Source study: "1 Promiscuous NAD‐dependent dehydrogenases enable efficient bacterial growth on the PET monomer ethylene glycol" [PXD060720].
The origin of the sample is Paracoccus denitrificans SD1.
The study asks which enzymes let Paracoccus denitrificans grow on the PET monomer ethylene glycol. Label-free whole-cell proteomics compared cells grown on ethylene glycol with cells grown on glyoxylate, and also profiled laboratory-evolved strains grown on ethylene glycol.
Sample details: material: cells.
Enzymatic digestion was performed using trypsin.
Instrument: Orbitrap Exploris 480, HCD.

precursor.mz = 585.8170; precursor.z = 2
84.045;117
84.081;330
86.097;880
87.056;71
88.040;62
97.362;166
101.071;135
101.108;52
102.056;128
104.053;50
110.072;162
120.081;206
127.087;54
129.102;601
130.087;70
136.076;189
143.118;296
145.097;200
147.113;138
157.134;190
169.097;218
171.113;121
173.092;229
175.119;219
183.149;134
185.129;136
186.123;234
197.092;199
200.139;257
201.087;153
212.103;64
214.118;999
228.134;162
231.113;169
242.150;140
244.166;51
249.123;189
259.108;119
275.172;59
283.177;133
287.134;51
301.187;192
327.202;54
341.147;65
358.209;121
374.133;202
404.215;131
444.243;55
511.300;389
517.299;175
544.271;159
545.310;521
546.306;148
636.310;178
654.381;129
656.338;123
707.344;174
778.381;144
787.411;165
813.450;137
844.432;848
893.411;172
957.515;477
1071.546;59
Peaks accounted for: 84.045 imm(Q-NH3), 84.081 imm(K-NH3), 86.097 imm(L/I), 87.056 imm(N), 101.071 imm(Q), 101.108 imm(K), 120.081 imm(F), 129.102 y1-H2O, 130.087 y1-NH3, 143.118 internal-LG-CO, 147.113 y1, 171.113 internal-LG, 186.123 a2, 197.092 b2-NH3, 200.139 internal-NL-CO, 214.118 b2, 228.134 internal-NL, 244.166 y2, 283.177 y3-H2O, 301.187 y3, 327.202 b3, 545.310 y5, 656.338 y6-NH3, 787.411 y7, 844.432 y8, 957.515 y9
Interpretation: VNLGNQPFGPK
Match confidence: confident
Mods: none | Chemical formula: C53H83N15O15 | Intensity explained: 57% | Cleavages seen: 7 of 10 | Protein match: L,D-TPase catalytic domain-containing protein (Pden_2578, A1B571) | Location: 63-73 | Neutral mass: 1169.619 Da